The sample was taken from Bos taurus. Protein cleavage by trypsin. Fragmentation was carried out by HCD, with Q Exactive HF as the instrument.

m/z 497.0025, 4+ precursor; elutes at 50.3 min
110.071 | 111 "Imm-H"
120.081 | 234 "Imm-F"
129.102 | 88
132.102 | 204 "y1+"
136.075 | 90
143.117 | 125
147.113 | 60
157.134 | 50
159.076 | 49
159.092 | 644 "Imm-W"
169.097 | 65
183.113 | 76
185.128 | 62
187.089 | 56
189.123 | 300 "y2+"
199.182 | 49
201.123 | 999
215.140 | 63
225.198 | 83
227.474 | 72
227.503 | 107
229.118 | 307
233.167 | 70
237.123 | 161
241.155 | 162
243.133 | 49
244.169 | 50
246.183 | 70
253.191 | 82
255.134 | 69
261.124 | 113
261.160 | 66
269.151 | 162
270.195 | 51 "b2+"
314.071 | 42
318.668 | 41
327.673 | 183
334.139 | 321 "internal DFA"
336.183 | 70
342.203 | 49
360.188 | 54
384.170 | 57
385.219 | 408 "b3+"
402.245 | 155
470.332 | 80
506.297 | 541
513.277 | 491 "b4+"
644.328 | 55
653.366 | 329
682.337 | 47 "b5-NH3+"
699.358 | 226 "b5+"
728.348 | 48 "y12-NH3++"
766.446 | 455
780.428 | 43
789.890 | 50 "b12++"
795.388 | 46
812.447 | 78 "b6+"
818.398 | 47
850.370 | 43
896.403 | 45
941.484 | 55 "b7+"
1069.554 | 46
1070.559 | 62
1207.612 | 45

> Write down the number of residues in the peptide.
A total of 16 residues.

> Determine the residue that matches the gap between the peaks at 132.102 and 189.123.
The residue mass of glycine (G) is 57.021, which matches the gap of 57.021.

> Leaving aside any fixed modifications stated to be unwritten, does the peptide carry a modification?
None to report.

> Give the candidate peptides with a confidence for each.
RLDQWLEQHKEDFAGL
P(correct): 99%

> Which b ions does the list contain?
b2, b3, b4, b5, b6, b7 and b12.

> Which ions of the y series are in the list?
y1 and y2.